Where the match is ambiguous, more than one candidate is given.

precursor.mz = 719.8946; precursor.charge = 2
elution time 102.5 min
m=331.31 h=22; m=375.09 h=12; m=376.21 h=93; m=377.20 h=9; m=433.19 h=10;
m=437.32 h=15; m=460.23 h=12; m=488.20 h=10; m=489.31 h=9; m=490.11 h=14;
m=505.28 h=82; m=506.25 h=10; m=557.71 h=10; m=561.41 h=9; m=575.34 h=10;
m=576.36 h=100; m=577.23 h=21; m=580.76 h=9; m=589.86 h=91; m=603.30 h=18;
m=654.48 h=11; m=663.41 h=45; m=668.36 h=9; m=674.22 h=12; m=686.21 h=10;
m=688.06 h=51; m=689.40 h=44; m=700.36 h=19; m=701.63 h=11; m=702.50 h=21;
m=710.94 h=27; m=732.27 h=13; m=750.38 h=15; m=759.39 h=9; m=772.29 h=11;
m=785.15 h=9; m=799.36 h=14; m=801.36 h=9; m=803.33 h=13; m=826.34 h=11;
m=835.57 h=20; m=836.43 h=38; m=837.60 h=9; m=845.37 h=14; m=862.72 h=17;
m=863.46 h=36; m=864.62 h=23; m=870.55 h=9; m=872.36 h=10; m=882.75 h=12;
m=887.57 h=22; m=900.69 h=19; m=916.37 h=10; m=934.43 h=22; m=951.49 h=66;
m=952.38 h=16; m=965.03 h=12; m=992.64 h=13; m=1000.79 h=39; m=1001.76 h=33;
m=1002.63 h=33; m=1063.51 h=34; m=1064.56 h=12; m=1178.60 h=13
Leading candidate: IFGGLDM[Oxidation]LAEK[TMT6plex] [99%]
Chemical formula: C62[13C]4H108N13[15N]O19S
Calculated monoisotopic mass: 1437.7740 Da
Share of listed intensity explained: 62%
Source protein: Acidic leucine-rich nuclear phosphoprotein 32 family member B (ANP32B, Q92688)
Protein positions: 76-86
Stretches of unproven order: none
Fragment annotation:
576.36 y3
376.21 y1
589.86 y9^2
505.28 y2
951.49 y6
663.41 y10^2
689.40 y4
836.43 y5
863.46 b8
1063.51 b10
710.94 p-H2O^2
864.62 b8 isotope
934.43 b9
577.23 y3 isotope
603.30 b6
952.38 y6 isotope
750.38 b7
845.37 b8-H2O
732.27 b7-H2O
1178.60 y9
1064.56 y7
460.23 a5
375.09 b4
575.34 a6
506.25 y2 isotope
916.37 b9-H2O
488.20 b5
377.20 y1 isotope
837.60 y5 isotope
561.41 y8^2

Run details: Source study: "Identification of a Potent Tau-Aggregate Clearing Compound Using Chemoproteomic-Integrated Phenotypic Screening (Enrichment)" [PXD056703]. Species of origin: Homo sapiens. Enzyme used for proteolysis: trypsin. Instrument and fragmentation method: Orbitrap Fusion Lumos, CID. Fragment masses are of low resolution, good to about 0.5 m/z.